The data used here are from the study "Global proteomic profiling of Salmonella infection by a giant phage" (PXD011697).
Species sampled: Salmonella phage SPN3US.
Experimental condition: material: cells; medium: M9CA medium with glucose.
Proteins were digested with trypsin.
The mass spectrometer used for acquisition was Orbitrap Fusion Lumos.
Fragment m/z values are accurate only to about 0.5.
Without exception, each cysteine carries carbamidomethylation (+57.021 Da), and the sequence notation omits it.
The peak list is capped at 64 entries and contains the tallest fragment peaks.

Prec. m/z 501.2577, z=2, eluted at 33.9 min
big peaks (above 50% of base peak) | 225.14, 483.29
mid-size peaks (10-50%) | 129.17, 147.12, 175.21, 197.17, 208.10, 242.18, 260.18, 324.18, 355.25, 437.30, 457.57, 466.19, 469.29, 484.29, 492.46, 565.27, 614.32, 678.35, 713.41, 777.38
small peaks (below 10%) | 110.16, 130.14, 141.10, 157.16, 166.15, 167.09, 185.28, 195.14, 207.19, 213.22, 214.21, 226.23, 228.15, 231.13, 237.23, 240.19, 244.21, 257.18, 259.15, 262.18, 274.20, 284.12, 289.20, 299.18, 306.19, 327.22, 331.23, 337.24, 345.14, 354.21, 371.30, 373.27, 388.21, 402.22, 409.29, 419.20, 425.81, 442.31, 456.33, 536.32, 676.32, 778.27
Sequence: SHVIVGM(+15.99)DK
How sure: secure
Precursor error: -0.3 ppm
Explained intensity: 49%
Bond coverage: 6 of 8
From protein: Putative DNA-directed RNA polymerase beta subunit 5 (SPN3US_0241, G5DEY4)
Position in protein: 660-668
Taxon: Salmonella phage
Neutral mass: 1000.501 Da
Order not fixed by the main ion series: S1-H2, G6-M7
Fragment assignments: 147.12 is y1 +K; 262.18 is y2 +D; 466.19 is y4 +GM(+15.99); 565.27 is y5 +V; 678.35 is y6 +I; 777.38 is y7 +V; 225.14 is b2 +SH; 324.18 is b3 +V; 437.30 is b4 +I; 536.32 is b5 +V; 129.17 is y1-H2O; 244.21 is y2-H2O; 207.19 is b2-H2O; 208.10 is b2-NH3; 306.19 is b3-H2O; 419.20 is b4-H2O; 197.17 is a2; 492.46 is parent-H2O++; 110.16 is immonium H; 778.27 is y7 iso1